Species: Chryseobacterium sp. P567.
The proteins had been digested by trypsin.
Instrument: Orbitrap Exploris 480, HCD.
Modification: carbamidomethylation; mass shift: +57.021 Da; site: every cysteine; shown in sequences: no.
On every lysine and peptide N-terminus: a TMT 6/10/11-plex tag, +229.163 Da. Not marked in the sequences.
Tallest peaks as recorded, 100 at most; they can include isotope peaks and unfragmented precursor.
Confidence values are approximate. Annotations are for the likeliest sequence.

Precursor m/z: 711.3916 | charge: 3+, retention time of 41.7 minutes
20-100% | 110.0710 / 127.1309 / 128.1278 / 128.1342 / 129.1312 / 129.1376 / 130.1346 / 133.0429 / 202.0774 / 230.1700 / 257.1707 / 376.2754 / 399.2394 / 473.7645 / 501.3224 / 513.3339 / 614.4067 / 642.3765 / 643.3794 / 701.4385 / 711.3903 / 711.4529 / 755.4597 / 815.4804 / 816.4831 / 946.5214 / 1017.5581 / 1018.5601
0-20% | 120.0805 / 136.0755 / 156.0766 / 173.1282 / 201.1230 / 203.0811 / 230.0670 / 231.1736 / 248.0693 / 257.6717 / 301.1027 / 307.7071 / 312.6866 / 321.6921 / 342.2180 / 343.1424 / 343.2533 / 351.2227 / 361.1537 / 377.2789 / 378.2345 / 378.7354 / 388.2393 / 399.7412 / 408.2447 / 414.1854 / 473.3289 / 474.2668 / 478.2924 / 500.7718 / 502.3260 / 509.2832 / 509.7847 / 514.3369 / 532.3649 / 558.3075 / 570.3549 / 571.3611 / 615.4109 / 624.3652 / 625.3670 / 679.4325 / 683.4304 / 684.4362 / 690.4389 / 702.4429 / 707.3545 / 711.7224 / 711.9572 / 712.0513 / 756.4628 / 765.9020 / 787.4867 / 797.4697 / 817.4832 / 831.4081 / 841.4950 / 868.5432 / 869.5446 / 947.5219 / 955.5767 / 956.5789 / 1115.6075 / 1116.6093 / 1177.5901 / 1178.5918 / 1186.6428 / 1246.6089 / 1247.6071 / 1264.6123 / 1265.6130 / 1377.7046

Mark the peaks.
376.28 -> y1 +K, 513.33 -> y2 +H, 257.17 -> y2++, 642.38 -> y3 +E, 321.69 -> y3++, 755.46 -> y4 +I, 378.23 -> y4++, 868.54 -> y5 +L, 955.58 -> y6 +S, 478.29 -> y6++, 1115.61 -> y7 +C, 558.31 -> y7++, 1186.64 -> y8 +A, 388.24 -> b2 +SA, 501.32 -> b3 +L, 614.41 -> b4 +L, 701.44 -> b5 +S, 815.48 -> b6 +N, 946.52 -> b7 +M, 1017.56 -> b8 +A, 1177.59 -> b9 +C, 1264.61 -> b10 +S, 1377.70 -> b11 +L, 624.37 -> y3-H2O, 312.69 -> y3-H2O++, 683.43 -> b5-H2O, 797.47 -> b6-H2O, 1246.61 -> b10-H2O, 473.33 -> a3, 787.49 -> a6, 711.39 -> p+++, 173.13 -> LS-CO internal, 201.12 -> LS internal, 248.07 -> CS internal, 343.14 -> CSL-H2O internal, 361.15 -> CSL internal, 110.07 -> imm(H), 133.04 -> imm(C(cam)), 230.17 -> tag ion, 127.13 -> tag reporter, 128.13 -> tag reporter, 128.13 -> tag reporter, 129.13 -> tag reporter, 129.14 -> tag reporter, 130.13 -> tag reporter, 231.17 -> tag ion isotope, 257.67 -> y2++ isotope, 377.28 -> y1 isotope, 378.74 -> y4++ isotope, 502.33 -> b3 isotope, 514.34 -> y2 isotope, 615.41 -> b4 isotope, 625.37 -> y3-H2O isotope, 643.38 -> y3 isotope, 684.44 -> b5-H2O isotope, 702.44 -> b5 isotope, 711.72 -> p+++ isotope, 712.05 -> p+++ 2nd isotope, 756.46 -> y4 isotope, 816.48 -> b6 isotope, 817.48 -> b6 2nd isotope, 869.54 -> y5 isotope, 947.52 -> b7 isotope, 956.58 -> y6 isotope, 1018.56 -> b8 isotope, 1116.61 -> y7 isotope, 1178.59 -> b9 isotope, 1247.61 -> b10-H2O isotope, 1265.61 -> b10 isotope

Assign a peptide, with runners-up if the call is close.
SALLSNMACSLIEHK
P(correct): 99%

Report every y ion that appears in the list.
y1, y2, y3, y4, y5, y6, y7 and y8.